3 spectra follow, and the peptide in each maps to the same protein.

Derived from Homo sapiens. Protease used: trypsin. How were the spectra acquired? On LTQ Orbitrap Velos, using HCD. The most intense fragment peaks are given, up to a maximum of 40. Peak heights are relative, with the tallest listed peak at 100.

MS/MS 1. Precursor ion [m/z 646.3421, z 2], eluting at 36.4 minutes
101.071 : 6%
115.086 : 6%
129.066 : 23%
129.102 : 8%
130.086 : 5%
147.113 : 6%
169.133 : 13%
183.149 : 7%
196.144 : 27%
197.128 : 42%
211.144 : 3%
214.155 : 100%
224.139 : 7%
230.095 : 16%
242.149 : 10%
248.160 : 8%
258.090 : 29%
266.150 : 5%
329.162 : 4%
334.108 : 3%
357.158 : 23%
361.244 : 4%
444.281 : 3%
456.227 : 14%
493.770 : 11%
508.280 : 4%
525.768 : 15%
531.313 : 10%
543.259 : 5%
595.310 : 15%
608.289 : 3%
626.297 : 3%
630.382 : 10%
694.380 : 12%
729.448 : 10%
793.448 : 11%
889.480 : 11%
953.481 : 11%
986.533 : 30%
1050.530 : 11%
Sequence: QIPC(cam)VVSM(ox)LTK (prob. 99%)
Fragment annotation:
147.113 y1 +K
248.160 y2 +T
361.244 y3 +L
508.280 y4 +M(ox)
595.310 y5 +S
694.380 y6 +V
793.448 y7 +V
953.481 y8 +C(cam)
1050.530 y9 +P
525.768 y9^2
242.149 b2 +QI
129.102 y1-H2O
130.086 y1-NH3
444.281 y4-CH4SO
531.313 y5-CH4SO
630.382 y6-CH4SO
729.448 y7-CH4SO
889.480 y8-CH4SO
986.533 y9-CH4SO
493.770 y9-CH4SO^2
224.139 b2-H2O
101.071 a1
214.155 a2
183.149 int IP-CO
211.144 int IP
230.095 int PC(cam)-CO
258.090 int PC(cam)
357.158 int PC(cam)V
456.227 int PC(cam)VV
543.259 int PC(cam)VVS

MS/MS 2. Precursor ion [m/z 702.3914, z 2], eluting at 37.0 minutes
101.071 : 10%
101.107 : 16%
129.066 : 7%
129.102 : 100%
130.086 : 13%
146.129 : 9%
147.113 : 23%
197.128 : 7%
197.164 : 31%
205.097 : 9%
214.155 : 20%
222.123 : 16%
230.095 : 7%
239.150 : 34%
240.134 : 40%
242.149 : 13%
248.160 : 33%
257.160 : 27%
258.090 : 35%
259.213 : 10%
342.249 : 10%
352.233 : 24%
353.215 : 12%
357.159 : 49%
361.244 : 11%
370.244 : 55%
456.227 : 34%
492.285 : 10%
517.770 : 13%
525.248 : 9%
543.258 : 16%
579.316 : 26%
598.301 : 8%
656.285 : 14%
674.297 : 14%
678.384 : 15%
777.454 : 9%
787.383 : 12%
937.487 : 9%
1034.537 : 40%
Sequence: KQIPC(cam)VVSMLTK (prob. 99%)
Fragment annotation:
147.113 y1 +K
248.160 y2 +T
361.244 y3 +L
492.285 y4 +M
579.316 y5 +S
678.384 y6 +V
777.454 y7 +V
937.487 y8 +C(cam)
1034.537 y9 +P
517.770 y9^2
257.160 b2 +KQ
370.244 b3 +I
129.102 y1-H2O
130.086 y1-NH3
239.150 b2-H2O
240.134 b2-NH3
352.233 b3-H2O
353.215 b3-NH3
101.107 a1
342.249 a3
214.155 int QI-CO
230.095 int PC(cam)-CO
242.149 int QI
258.090 int PC(cam)
357.159 int PC(cam)V
456.227 int PC(cam)VV
543.258 int PC(cam)VVS
674.297 int PC(cam)VVSM
101.071 immonium Q

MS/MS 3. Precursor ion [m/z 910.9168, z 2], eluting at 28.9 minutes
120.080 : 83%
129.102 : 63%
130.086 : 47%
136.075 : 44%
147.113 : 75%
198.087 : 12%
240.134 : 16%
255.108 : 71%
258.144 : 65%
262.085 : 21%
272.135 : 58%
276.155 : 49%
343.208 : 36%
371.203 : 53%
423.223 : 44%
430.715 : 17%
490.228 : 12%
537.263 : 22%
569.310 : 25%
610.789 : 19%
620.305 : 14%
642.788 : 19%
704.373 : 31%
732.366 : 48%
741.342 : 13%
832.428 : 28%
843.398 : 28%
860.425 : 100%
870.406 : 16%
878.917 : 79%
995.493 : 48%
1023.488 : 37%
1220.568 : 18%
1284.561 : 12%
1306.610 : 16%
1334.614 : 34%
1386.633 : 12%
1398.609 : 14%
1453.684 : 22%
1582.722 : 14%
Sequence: DRVPTYQYNM(ox)NFEK (prob. 99%)
Fragment annotation:
147.113 y1 +K
276.155 y2 +E
423.223 y3 +F
537.263 y4 +N
272.135 b2 +DR
371.203 b3 +V
732.366 b6 +PTY
860.425 b7 +Q
430.715 b7^2
1023.488 b8 +Y
1284.561 b10 +NM(ox)
642.788 b10^2
1398.609 b11 +N
129.102 y1-H2O
130.086 y1-NH3
258.144 y2-H2O
620.305 y5-CH4SO
1386.633 y11-CH4SO
255.108 b2-NH3
843.398 b7-NH3
1220.568 b10-CH4SO
1334.614 b11-CH4SO
343.208 a3
704.373 a6
832.428 a7
995.493 a8
878.917 p-CH4SO^2
262.085 int NM(ox)
490.228 int PTYQ
120.080 immonium F
136.075 immonium Y

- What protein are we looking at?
  Caspase-7 (CASP7, P55210).

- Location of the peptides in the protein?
  DRVPTYQYNMNFEK (53-66), KQIPCVVSMLTK (286-297), QIPCVVSMLTK (287-297).

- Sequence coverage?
  Coverage = 26/303 residues = 9%.